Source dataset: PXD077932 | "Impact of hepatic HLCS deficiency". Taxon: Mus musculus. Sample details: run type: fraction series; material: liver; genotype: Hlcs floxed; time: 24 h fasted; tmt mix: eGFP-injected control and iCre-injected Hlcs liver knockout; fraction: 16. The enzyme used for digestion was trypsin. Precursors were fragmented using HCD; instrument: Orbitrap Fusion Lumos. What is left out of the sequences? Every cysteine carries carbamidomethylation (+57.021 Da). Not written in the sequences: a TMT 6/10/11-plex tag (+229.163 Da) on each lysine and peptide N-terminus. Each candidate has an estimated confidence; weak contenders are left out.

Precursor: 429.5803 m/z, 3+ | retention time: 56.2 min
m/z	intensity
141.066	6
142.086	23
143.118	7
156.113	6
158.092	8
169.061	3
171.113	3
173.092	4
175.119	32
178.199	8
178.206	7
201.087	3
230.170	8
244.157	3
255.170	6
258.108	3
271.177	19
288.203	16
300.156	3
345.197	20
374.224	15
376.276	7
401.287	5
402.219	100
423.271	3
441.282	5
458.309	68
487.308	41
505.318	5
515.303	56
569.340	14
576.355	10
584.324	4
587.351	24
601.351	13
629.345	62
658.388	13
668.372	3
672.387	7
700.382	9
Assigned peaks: 175.119 (y1 +R) | 288.203 (y2 +L) | 401.287 (y3 +L) | 458.309 (y4 +G) | 587.351 (y5 +E) | 658.388 (y6 +A) | 345.197 (b1 +D) | 402.219 (b2 +G) | 515.303 (b3 +L) | 629.345 (b4 +N) | 700.382 (b5 +A) | 158.092 (y1-NH3) | 271.177 (y2-NH3) | 441.282 (y4-NH3) | 569.340 (y5-H2O) | 374.224 (a2) | 487.308 (a3) | 601.351 (a4) | 672.387 (a5) | 143.118 (int. GL-CO) | 171.113 (int. GL) | 173.092 (int. AE-CO) | 201.087 (int. AE) | 258.108 (int. AEG) | 300.156 (int. EGL) | 230.170 (cleaved tag)
Proposed sequence: DGLNAEGLLR (0.99)
Modifications: only the fixed ones
Calculated monoisotopic mass: 1285.7193 Da
Explained intensity: 86%
Backbone bonds with an ion: 9 of 9
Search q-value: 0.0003
Protein match: Regucalcin (Rgn, Q64374)
Species: Mus musculus
Precursor neutral mass: 1285.719 Da